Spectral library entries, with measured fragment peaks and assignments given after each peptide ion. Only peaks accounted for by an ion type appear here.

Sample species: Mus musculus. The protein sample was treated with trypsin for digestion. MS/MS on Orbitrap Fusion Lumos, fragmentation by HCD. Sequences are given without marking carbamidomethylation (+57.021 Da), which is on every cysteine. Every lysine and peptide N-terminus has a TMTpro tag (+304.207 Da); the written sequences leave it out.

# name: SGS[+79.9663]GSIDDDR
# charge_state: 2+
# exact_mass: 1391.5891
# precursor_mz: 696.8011
|Product m/z|Abund [%]|annotation|
|---|---|---|
|112.087|5|R-NH3 immonium|
|175.119|53|y1|
|273.119|7|y2-NH3|
|290.146|97|y2|
|305.214|12|whole tag|
|392.246|9|b1|
|405.173|33|y3|
|503.172|5|y4-NH3|
|518.289|13|b3-H3PO4|
|520.200|6|y4|
|647.812|100|p-H3PO4^2+|
|662.343|12|b5-H3PO4|
|777.336|12|y7|
|890.452|11|b7-H3PO4|
|903.376|5|y9-H3PO4|
|1005.478|16|b8-H3PO4|
|1103.461|4|b8|
$$$$
Chance of being right: 98%

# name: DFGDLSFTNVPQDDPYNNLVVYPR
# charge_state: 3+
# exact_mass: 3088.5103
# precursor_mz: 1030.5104
|Product m/z|Abund [%]|annotation|
|---|---|---|
|120.081|79|F immonium|
|175.119|17|y1|
|216.098|9|internal TN|
|226.118|10|internal PQ|
|231.113|12|internal FT-H2O|
|233.128|9|internal PY-CO|
|249.123|10|internal FT|
|261.124|8|internal PY|
|272.172|32|y2|
|305.215|12|whole tag|
|341.146|9|internal PQD|
|342.177|10|internal NNL|
|375.167|8|internal PYN|
|420.241|20|b1|
|435.235|25|y3|
|456.172|30|internal PQDD|
|489.209|9|internal PYNN|
|534.301|22|y4|
|602.290|9|internal PYNNL|
|624.329|14|b3|
|633.372|17|y5|
|739.358|100|b4|
|852.441|43|b5|
|860.498|14|y7|
|921.462|38|b6-H2O|
|939.473|31|b6|
|1068.529|9|b7-H2O|
|1086.539|10|b7|
|1234.655|83|y10|
|1301.633|19|b9|
|1400.699|12|b10|
|1464.698|10|y12|
|1689.819|20|y14|
$$$$
Chance of being right: 99%

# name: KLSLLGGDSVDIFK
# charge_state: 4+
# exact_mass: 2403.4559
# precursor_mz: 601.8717
|Product m/z|Abund [%]|annotation|
|---|---|---|
|120.081|39|F immonium|
|201.123|15|internal LS|
|305.214|17|whole tag|
|369.262|9|b1^2+|
|451.320|82|y1|
|469.320|18|b3^2+|
|525.862|54|b4^2+|
|582.403|45|b5^2+|
|598.388|100|y2|
|610.913|17|b6^2+|
|639.425|17|b7^2+|
|696.938|47|b8^2+|
|711.472|11|y3|
|731.449|32|b9-H2O^2+|
|740.454|33|b9^2+|
|826.498|19|y4|
|847.501|57|b11^2+|
|848.003|65|b11^2+ 13C|
$$$$
Chance of being right: 99%

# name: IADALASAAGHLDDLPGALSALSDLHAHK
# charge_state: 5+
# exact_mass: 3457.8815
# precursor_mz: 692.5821
|Product m/z|Abund [%]|annotation|
|---|---|---|
|110.071|11|H immonium|
|155.081|17|internal PG|
|226.118|19|internal PGA|
|305.214|6|whole tag|
|398.741|12|y4^2+|
|418.299|8|b1|
|451.320|27|y1|
|455.283|13|y5^2+|
|512.796|6|y6^2+|
|556.312|21|y7^2+|
|588.379|32|y2|
|604.362|15|b3|
|612.854|22|y8^2+|
|641.857|18|b11^2+|
|648.373|28|y9^2+|
|659.416|24|y3|
|675.399|26|b4|
|682.883|6|y10-H2O^2+|
|698.399|12|b12^2+|
|748.430|15|y11^2+|
|755.912|10|b13^2+|
|788.483|12|b5|
|796.474|10|y4|
|812.460|11|y13^2+|
|813.425|100|b14^2+|
|859.520|7|b6|
|860.979|9|y14^2+|
|869.967|80|b15^2+|
|947.004|19|b17^2+|
|982.522|15|b18^2+|
|1088.625|6|b9|
|1145.646|9|b10|
$$$$
Chance of being right: 99%

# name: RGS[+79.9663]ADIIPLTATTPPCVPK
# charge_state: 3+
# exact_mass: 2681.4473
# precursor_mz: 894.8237
|Product m/z|Abund [%]|annotation|
|---|---|---|
|258.090|9|internal PC|
|294.181|8|b3-H3PO4^2+|
|305.214|7|whole tag|
|312.191|6|internal PLT|
|355.143|12|internal PPC|
|357.159|6|internal PCV|
|387.215|8|b5-H3PO4^2+|
|436.203|19|b5^2+|
|451.320|9|y1|
|452.765|6|y5^2+|
|454.211|11|internal PPCV|
|492.745|15|b6^2+|
|500.299|9|b7-H3PO4^2+|
|501.292|53|y6^2+|
|530.362|6|y2-H2O|
|548.372|100|y2|
|549.287|23|b7^2+|
|587.358|6|b3-H3PO4|
|647.440|9|y3|
|695.873|8|b10-H2O^2+|
|773.421|11|b5-H3PO4|
|807.470|7|y4|
|871.398|8|b5|
|886.505|7|b6-H3PO4|
|904.522|20|y5|
|984.481|7|b6|
|999.589|19|b7-H3PO4|
|1001.575|43|y6|
|1097.565|19|b7|
$$$$
Chance of being right: 99%